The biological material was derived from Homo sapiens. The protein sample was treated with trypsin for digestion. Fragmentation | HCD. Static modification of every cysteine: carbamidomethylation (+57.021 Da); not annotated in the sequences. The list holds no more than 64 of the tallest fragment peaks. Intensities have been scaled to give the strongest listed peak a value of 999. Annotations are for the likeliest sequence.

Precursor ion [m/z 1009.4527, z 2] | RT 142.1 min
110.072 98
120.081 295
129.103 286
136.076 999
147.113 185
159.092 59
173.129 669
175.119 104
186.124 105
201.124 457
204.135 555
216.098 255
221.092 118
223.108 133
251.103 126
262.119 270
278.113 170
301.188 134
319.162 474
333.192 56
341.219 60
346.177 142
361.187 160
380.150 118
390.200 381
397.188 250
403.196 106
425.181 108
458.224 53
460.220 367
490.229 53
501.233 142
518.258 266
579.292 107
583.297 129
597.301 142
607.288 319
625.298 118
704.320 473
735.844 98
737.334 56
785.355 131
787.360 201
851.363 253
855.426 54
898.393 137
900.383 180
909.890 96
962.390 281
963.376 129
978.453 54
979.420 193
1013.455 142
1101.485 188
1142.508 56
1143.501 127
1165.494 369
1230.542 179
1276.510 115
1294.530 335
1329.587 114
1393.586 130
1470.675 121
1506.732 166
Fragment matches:
- immonium F, 120.081
- y1-H2O, 129.103
- immonium Y, 136.076
- y1, 147.113
- immonium W, 159.092
- a2, 173.129
- y2-H2O, 186.124
- b2, 201.124
- y2, 204.135
- int. YG, 221.092
- int. GGF, 262.119
- int. YGG, 278.113
- y3, 319.162
- b3-H2O, 346.177
- int. GGFV, 361.187
- y4, 390.200
- b4-H2O, 403.196
- int. YGGF, 425.181
- b5-H2O, 460.220
- y5-NH3, 501.233
- y5, 518.258
- a6, 597.301
- b6-H2O, 607.288
- b6, 625.298
- y7, 704.320
- y8-CH4SO, 787.360
- y8, 851.363
- y16-H2O^2, 900.383
- y9-NH3, 962.390
- y9, 979.420
- y10, 1165.494
- y11-CH4SO, 1230.542
- y11, 1294.530
Interpretation: SLYGGFVEWQM(ox)GEQADGK
How sure: 99%
Protein match: Diphosphomevalonate decarboxylase (MVD, P53602); Position in protein: 162-179; Measured neutral mass: 2016.891 Da; Residues the ladder does not order: S1-L2, Y3-F6, G12-E13